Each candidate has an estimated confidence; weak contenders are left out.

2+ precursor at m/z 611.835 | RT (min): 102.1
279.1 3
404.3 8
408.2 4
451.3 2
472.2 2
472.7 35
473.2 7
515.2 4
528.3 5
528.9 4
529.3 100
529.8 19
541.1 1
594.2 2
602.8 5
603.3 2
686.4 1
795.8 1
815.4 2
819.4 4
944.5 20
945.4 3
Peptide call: [+304.2071]-VPNAEEIF
Probability: 0.98
Modified residues: a TMTpro tag on the N-terminus | Calculated monoisotopic mass: 1221.6566 Da | Explained intensity: 24% | Species: Homo sapiens
Annotation:
279.1,y2+
408.2,y3+
819.4,y7+
404.3,b1+
686.4,b4+
815.4,b5+
944.5,b6+
473.2,a2+
602.8,precursor-H2O++
945.4,b6+ iso1

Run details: Organism(s): Homo sapiens. Experimental condition: strain: Ramos; material: cells; extract: streptavidin enrichment of probe-labelled proteins (protein-directed ABPP); method: TMT multiplex, MS3, Orbitrap; multiplexed conditions: DMSO or competitors FWG-1A, FWG-1B, FWG-2A, FWG-2B (50 µM, 3 h) followed by alkyne probes FWG-3A, FWG-3B, FWG-4A, FWG-4B (10 µM, 1 h); fraction: 05. For digestion, trypsin was used. The spectra were recorded with CID fragmentation. Fragment masses are of low resolution, good to about 0.5 m/z.